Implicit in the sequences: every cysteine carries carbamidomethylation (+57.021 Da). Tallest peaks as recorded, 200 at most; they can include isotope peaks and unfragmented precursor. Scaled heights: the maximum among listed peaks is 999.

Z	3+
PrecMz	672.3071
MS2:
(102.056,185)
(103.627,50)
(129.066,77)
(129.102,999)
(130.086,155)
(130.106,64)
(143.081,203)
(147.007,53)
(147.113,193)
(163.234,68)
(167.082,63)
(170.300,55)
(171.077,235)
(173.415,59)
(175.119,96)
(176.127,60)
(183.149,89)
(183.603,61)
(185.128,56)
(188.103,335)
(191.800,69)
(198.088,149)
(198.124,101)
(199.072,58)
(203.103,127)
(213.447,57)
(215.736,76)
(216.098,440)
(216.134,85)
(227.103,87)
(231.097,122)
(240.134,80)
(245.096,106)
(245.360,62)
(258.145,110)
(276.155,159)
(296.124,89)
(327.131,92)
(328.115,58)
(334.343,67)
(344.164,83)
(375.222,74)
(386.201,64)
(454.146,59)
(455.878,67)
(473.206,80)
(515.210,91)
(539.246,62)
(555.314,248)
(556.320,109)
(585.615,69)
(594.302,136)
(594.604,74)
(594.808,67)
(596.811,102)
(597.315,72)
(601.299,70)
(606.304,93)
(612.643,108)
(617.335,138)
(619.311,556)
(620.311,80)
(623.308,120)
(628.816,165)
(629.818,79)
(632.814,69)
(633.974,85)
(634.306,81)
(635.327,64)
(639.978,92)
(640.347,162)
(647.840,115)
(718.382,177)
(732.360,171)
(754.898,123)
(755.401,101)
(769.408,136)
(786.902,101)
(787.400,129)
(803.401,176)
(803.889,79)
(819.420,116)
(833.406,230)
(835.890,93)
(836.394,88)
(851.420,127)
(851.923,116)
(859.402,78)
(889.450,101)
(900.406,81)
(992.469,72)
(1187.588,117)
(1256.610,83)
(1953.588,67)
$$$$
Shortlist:
#1 NTETSKS[Phospho]PEKDVPM[Oxidation]VEK (0.95)
Mods: phosphorylation on S7 and oxidation on M14; Chemical formula: C80H136N21O35PS; Monoisotopic mass: 2013.8966 Da; Precursor error: +1.4 ppm; Order not shown by the fragments: N1-T2, T4-S7, P8-K10, P13-M14
Labelled peaks:
- 147.113: y1
- 276.155: y2
- 375.222: y3
- 619.311: y5
- 718.382: y6
- 833.406: y7
- 1187.588: y10
- 594.302: y10++
- 835.890: y14++
- 900.406: y15++
- 216.098: b2
- 129.102: y1-H2O
- 130.086: y1-NH3
- 258.145: y2-H2O
- 555.314: y5-CH4SO
- 601.299: y5-H2O
- 769.408: y7-CH4SO
- 1256.610: y11-H3PO4
- 628.816: y11-H3PO4++
- 786.902: y14-H3PO4++
- 803.889: y14-CH4SO++
- 851.420: y15-H3PO4++
- 198.088: b2-H2O
- 199.072: b2-NH3
- 327.131: b3-H2O
- 328.115: b3-NH3
- 515.210: b5-H2O
- 188.103: a2
- 344.164: internal VPM[Oxidation]
- 473.206: internal PM[Oxidation]VE
- 102.056: imm E
- 130.106: y1-H2O iso1
- 556.320: y5-CH4SO iso1
- 594.808: y10++ iso1
- 620.311: y5 iso1
- 787.400: y14-H3PO4++ iso1
- 836.394: y14++ iso1
- 851.923: y15-H3PO4++ iso1

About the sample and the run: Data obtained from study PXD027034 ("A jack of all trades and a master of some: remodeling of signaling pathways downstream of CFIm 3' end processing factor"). The sample was obtained from Homo sapiens. Sample conditions: material: cultured cells (cell line). The instrument in this experiment was Q Exactive HF.